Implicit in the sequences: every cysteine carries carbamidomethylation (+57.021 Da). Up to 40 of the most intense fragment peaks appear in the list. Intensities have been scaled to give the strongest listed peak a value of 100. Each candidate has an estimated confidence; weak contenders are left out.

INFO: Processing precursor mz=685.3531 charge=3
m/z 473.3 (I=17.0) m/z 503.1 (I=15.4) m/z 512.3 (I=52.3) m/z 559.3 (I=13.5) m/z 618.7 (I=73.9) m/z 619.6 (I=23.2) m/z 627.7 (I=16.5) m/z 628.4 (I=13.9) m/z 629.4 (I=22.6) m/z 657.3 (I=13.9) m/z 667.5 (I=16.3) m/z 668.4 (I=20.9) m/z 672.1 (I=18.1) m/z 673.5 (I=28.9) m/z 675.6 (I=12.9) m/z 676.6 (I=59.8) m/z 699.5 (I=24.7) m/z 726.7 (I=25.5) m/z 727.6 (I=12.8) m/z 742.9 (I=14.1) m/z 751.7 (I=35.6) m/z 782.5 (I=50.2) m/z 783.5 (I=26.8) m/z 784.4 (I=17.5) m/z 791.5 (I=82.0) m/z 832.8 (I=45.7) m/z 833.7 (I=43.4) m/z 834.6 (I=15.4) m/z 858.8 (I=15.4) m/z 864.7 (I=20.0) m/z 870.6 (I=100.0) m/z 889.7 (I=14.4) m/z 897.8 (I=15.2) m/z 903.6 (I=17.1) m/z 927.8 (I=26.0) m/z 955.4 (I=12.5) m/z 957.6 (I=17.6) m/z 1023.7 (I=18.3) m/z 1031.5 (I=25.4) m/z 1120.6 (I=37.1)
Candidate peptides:
1. TEELPADFQPQVATTQLR[Label:13C(6)15N(4)], probability 80%
2. none of these, probability 20%
Precursor neutral mass: 2053.037 Da
Explained peaks:
| m/z | ion |
|---|---|
| 699.5 | y6 |
| 1023.7 | y9 |
| 512.3 | y9++ |
| 742.9 | y13++ |
| 791.5 | y14++ |
| 473.3 | b4 |
| 1031.5 | b9 |
| 903.6 | b8 or y16-H2O++ |

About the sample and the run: Source organism: Staphylococcus aureus subsp. aureus str. Newman. Digestion protease: trypsin. The fragments were produced by CID. Low-resolution MS/MS; allow 0.5 m/z on fragment masses.